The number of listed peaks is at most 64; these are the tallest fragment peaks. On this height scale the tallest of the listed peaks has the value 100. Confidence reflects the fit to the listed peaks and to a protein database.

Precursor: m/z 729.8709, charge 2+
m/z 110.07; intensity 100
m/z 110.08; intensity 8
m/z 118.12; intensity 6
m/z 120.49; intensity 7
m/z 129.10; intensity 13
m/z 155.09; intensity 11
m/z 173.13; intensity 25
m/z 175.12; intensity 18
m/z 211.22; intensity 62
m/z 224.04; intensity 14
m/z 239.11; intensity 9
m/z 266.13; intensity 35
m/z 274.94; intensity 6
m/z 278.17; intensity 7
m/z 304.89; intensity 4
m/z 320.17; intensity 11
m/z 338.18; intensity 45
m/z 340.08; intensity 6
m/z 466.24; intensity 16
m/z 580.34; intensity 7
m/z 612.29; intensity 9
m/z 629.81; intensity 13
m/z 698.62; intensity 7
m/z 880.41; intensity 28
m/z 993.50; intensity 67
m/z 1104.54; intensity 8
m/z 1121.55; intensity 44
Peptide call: TVHQLFEETAQR, 0.90
Mods: none
Molecular formula: C63H99N19O21
Theoretical neutral mass: 1457.7263 Da
Mass error: +0.7 ppm
Backbone bonds with an ion: 5 of 11
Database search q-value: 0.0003
Protein match: Surfactin synthase subunit 1 (srfAA, P27206)
Residues: 2546-2557
Identified fragments: 110.07 [imm(H)], 173.13 [a2], 175.12 [y1], 266.13 [HQ internal], 320.17 [b3-H2O], 338.18 [b3], 466.24 [b4], 629.81 [y10^2+], 880.41 [y7], 993.50 [y8], 1104.54 [y9-NH3], 1121.55 [y9]

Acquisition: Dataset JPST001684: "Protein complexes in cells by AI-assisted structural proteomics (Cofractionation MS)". Sampled organism(s): Bacillus subtilis subsp. subtilis str. 168. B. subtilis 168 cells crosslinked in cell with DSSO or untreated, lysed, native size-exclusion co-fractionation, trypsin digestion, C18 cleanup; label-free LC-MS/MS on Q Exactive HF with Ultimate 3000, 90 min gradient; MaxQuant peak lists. Recorded for this sample: strain: 168. Proteins were proteolysed with trypsin.